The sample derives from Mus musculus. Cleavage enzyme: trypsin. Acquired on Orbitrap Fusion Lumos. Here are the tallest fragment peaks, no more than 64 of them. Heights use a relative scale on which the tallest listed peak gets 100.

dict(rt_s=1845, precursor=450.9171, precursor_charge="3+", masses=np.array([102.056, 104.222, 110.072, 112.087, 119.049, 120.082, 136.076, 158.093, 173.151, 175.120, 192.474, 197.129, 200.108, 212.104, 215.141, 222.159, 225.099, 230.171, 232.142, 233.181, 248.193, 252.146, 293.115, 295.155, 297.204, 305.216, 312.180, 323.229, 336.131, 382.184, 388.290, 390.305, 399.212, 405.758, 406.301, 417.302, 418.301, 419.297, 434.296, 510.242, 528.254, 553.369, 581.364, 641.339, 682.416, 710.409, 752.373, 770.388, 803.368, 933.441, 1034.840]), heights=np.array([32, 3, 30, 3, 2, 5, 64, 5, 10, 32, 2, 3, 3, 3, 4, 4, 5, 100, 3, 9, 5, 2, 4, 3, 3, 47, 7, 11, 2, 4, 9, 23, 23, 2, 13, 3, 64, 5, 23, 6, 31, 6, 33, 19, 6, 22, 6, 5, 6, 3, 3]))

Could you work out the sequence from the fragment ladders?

At charge 3+, a precursor m/z of 450.9171 gives a neutral mass of 1349.729 Da.

y ions in order from the C-terminus, measured from water plus a proton (19.018):
y1 175.120: +156.102 = R
y2 312.180: +137.060 = H
y3 399.212: +87.032 = S
y4 528.254: +129.042 = E
y5 641.339: +113.085 = L/I
y6 770.388: +129.049 = E
y7 933.441: +163.053 = Y
Going from the last y ion to the whole peptide (MH+): 417.30 = L/I with the terminal +304.21

b series (read from the N-terminus; start 1.007, a proton):
b1 418.301: +417.294 = L/I with the terminal +304.21
b2 581.364: +163.063 = Y
b3 710.409: +129.045 = E

This spectrum was matched to [TMTpro]-LYELESHR, which has a computed mass of 1349.726 Da. The mass differences alone cannot distinguish L from I.

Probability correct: 99%
Fragment annotation: 175.120 y1; 312.180 y2; 399.212 y3; 200.108 y3 2+; 528.254 y4; 641.339 y5; 770.388 y6; 933.441 y7; 418.301 b1; 581.364 b2; 710.409 b3; 158.093 y1-NH3; 295.155 y2-NH3; 382.184 y3-NH3; 510.242 y4-H2O; 752.373 y6-H2O; 390.305 a1; 553.369 a2; 682.416 a3; 225.099 int(SH); 293.115 int(YE); 102.056 imm E; 110.072 imm H; 112.087 imm R-NH3; 136.076 imm Y; 305.216 cleaved tag